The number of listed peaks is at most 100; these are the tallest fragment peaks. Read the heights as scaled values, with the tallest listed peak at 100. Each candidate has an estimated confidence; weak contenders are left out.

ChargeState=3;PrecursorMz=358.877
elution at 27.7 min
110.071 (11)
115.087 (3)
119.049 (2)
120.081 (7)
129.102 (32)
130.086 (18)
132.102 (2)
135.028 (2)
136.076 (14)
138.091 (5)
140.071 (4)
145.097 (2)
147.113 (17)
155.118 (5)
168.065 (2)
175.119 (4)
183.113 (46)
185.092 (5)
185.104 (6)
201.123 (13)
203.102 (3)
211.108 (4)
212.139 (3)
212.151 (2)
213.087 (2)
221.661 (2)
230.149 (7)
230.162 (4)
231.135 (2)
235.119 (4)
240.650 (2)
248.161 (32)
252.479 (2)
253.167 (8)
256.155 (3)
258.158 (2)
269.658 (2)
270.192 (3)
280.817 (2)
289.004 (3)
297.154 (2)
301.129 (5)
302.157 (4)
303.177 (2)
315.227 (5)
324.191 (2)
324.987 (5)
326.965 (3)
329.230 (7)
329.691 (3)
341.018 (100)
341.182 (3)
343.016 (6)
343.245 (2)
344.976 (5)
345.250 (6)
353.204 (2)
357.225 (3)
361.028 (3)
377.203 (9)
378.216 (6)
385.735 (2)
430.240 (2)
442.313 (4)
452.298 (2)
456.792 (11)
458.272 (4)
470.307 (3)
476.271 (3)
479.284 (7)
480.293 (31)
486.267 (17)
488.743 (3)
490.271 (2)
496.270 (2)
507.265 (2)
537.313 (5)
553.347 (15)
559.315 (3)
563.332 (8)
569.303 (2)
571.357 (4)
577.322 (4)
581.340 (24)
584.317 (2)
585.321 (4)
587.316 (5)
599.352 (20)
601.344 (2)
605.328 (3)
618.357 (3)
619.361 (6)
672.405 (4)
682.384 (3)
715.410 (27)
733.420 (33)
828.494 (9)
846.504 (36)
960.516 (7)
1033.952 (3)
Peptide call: EVLRTVETK
Posterior probability: 99%
Modified residues: none
Molecular formula: C46H83N13O16
Intensity explained: 45%
Cleavages seen: 7 of 8
Neutral mass: 1073.609 Da
Residues the ladder does not order: E1-V2
Marked peaks: y1-H2O at 129.102, y1-NH3 at 130.086, y1 at 147.113, a2 at 201.123, b2-H2O at 211.108, y2-H2O at 230.149, y2-NH3 at 231.135, b4-H2O 2+ at 240.650, y2 at 248.161, b3-H2O at 324.191, p-NH3 3+ at 353.204, internal RTV at 357.225, y3 at 377.203, internal VLRT at 470.307, y4 at 476.271, b4-H2O at 480.293, internal RTVE at 486.267, y5-H2O at 559.315, a5 at 571.357, y5 at 577.322, b5-H2O at 581.340, b5 at 599.352, y6-H2O at 715.410, y6 at 733.420, y7-H2O at 828.494, y7 at 846.504

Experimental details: The material is from Homo sapiens. No digest: the peptides were measured without adding a protease. The mass spectrometer used for acquisition was Orbitrap Ascend.